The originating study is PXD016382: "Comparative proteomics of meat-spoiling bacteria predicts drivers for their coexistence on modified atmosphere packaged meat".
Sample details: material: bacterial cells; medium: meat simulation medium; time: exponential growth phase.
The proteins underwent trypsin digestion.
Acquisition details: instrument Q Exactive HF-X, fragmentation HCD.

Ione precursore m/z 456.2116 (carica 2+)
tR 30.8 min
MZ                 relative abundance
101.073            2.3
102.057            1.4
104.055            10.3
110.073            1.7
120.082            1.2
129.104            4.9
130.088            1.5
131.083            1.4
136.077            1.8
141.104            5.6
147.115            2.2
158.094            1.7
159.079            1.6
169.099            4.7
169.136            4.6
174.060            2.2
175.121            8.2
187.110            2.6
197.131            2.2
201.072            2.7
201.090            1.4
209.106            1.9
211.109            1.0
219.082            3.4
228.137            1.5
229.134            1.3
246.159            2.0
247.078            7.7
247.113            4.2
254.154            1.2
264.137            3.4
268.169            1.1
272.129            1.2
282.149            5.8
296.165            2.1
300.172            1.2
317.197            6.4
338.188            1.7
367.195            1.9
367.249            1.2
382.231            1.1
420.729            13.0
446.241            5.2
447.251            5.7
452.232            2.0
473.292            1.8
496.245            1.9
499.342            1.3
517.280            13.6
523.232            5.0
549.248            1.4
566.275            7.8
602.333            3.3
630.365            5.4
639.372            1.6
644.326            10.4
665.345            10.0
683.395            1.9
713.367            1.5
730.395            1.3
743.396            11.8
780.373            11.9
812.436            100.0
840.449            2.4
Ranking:
1) MDVNNYR 99%
Modifications: none
Elemental formula: C37H58N12O13S
Precursor mass error: +13.1 ppm
Matched intensity: 20%
Bonds covered: 6 of 6
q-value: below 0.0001
Measured neutral mass: 910.409 Da
Residues whose order the peaks leave open: none
Fragment assignments: 175.121 is y1, 338.188 is y2, 452.232 is y3, 566.275 is y4, 665.345 is y5, 780.373 is y6, 247.078 is b2, 158.094 is y1-17, 549.248 is y4-17, 219.082 is a2, 104.055 is immonium M, 136.077 is immonium Y
Looks chimeric with: HAEANIQENIAR (3+, m/z 455.90): 209.106 is b2, 246.159 is y2, 473.292 is y4, 523.232 is b5, 602.333 is y5, 730.395 is y6